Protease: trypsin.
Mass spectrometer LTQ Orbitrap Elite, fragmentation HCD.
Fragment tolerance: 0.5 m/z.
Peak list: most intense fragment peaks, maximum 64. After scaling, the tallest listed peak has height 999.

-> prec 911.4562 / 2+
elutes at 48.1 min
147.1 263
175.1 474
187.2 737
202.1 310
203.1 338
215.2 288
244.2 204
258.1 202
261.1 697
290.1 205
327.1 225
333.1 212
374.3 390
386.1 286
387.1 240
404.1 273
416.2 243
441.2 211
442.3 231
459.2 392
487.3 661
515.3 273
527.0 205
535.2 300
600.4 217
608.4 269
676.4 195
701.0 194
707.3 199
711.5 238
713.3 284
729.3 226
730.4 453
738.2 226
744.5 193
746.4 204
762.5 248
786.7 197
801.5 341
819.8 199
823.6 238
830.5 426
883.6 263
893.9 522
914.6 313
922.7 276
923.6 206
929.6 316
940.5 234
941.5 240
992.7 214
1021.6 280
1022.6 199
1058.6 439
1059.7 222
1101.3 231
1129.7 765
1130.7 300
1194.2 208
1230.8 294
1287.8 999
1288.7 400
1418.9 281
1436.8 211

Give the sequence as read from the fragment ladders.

Precursor at m/z 911.4562 and 2+, hence neutral mass 1820.898 Da.

Start at 19.018 (water plus a proton) and follow the y series from the C-terminus:
y1 147.1: +128.1 = K/Q
y2 261.1: +114.0 = N
y3 374.3: +113.2 = L/I
y4 487.3: +113.0 = L/I
y5 600.4: +113.1 = L/I
y6 729.3: +128.9 = E
y7 830.5: +101.2 = T
y8 929.6: +99.1 = V
y9 1058.6: +129.0 = E
y10 1129.7: +71.1 = A
y11 1230.8: +101.1 = T
y12 1287.8: +57.0 = G
y13 1418.9: +131.1 = M
Beyond the last y ion, up to the whole peptide (MH+): 403.0 = an unread stretch

b ladder from the N-terminus, baseline proton = 1.007:
b2 203.1: +202.1 = perhaps A + M, or C + V, or D + S, or T + T (order unknown)
b3 290.1: +87.0 = S
b4 404.1: +114.0 = N
b5 535.2: +131.1 = M

Together the steps give (202.1 Da)SNMGTAEVTELLLN(K/Q), with each open stretch written as its mass. L = Leu or Ile.

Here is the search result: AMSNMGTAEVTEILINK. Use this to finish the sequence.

202.1: AM, 202.078 by calculation
Whole peptide: calculated 1820.901 Da, measured 1820.898.

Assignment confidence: near certain, 99%
Explained peaks: 147.1: y(1); 175.1: a(2); 203.1: b(2); 244.2: y(2)-NH3; 261.1: y(2); 290.1: b(3); 374.3: y(3); 386.1: b(4)-H2O; 404.1: b(4); 487.3: y(4); 535.2: b(5); 600.4: y(5); 676.4: b(7)-NH3; 711.5: y(6)-H2O; 729.3: y(6); 746.4: b(8)-H2O; 830.5: y(7); 929.6: y(8); 1058.6: y(9); 1059.7: y(9) isotope; 1129.7: y(10); 1130.7: y(10) isotope; 1230.8: y(11); 1287.8: y(12); 1288.7: y(12) isotope; 1418.9: y(13)